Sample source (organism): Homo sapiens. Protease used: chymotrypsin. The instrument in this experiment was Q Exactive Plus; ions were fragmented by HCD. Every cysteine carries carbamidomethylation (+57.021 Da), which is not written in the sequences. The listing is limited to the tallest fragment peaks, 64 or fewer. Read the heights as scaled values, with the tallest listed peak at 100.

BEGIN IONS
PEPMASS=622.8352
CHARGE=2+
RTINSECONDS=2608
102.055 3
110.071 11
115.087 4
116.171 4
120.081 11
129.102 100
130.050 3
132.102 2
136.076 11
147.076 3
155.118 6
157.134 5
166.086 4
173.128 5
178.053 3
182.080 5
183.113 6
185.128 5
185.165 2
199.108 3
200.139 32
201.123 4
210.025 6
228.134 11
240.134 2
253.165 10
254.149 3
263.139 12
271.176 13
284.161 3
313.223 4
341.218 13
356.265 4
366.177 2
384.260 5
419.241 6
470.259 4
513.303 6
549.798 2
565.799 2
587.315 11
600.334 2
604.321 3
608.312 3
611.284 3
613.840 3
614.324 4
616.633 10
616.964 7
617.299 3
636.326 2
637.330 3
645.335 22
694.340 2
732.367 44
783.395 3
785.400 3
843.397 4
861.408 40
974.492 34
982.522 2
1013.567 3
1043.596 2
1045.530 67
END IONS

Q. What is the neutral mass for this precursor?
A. Take the m/z, subtract 1.00728, multiply what remains by 2, and you get 1243.656 Da.

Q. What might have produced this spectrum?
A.
#1 AKALESPERPF (confidence 99%)

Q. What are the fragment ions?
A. y(9) (1045.530) | y(6) (732.367) | y(7) (861.408) | y(8) (974.492) | b(2) (200.139) | y(5) (645.335) | b(3) (271.176) | y(2) (263.139) | Imm-F (120.081) | y(10)++ (587.315) | b(3)-H2O (253.165) | b(2)-NH3 (183.113) | y(3) (419.241) | b(5) (513.303) | b(4) (384.260) | internal AL-CO (157.134) | internal AL (185.128) | y(1) (166.086) | precursor-NH3++ (614.324) | a(4) (356.265) | internal KAL (313.223) | y(7)-H2O (843.397) | b(3)-NH3 (254.149) | Imm-E (102.055) | b(9) (982.522) | b(6) (600.334)

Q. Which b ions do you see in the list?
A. b2, b3, b4, b5, b6 and b9.

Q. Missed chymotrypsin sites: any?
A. Missed sites: 1, after L4.

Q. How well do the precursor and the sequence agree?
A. By calculation the m/z is 622.8353, which means an error of -0.2 ppm.

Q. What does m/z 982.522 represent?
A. The signal at m/z 982.522 corresponds to b(9), namely the first 9 residues (AKALESPER), charge 1+.